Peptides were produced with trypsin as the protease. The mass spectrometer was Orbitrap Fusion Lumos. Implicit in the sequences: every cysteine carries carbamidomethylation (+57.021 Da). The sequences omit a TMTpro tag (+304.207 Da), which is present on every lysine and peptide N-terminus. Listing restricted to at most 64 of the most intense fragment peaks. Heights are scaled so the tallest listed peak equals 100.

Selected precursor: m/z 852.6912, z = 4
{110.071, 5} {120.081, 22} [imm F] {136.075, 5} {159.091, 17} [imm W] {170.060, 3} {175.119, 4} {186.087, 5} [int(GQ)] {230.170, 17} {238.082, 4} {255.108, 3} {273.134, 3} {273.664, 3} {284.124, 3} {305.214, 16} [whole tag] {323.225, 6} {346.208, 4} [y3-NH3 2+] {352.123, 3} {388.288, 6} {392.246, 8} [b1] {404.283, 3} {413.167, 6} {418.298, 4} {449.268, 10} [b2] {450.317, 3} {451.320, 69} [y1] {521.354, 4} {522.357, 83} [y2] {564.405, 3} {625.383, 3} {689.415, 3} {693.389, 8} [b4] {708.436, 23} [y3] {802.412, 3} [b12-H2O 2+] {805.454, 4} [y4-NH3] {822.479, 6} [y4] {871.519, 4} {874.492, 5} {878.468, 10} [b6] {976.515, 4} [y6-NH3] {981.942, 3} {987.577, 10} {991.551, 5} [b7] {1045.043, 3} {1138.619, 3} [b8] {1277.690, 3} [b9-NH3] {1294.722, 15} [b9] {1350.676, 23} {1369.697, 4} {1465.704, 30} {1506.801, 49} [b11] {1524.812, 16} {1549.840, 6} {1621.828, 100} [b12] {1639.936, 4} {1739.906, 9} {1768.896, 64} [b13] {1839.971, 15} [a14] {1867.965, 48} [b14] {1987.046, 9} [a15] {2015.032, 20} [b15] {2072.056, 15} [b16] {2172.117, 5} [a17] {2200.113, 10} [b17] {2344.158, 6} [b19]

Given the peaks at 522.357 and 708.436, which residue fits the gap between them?
Observed difference: 186.079. Matching residue: tryptophan (W). Residue mass: 186.079.

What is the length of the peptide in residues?
Number of residues: 26.

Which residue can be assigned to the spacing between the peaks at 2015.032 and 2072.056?
That is a gap of 57.024, so it matches glycine (G) (residue mass 57.021).

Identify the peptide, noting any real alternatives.
SGPFGQIFRPDN(+0.98)FVFGQSGAGNNWAK 98%

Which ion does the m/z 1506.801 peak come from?
That's b11 at m/z 1506.801, in other words the first 11 residues (SGPFGQIFRPD), charge 1+.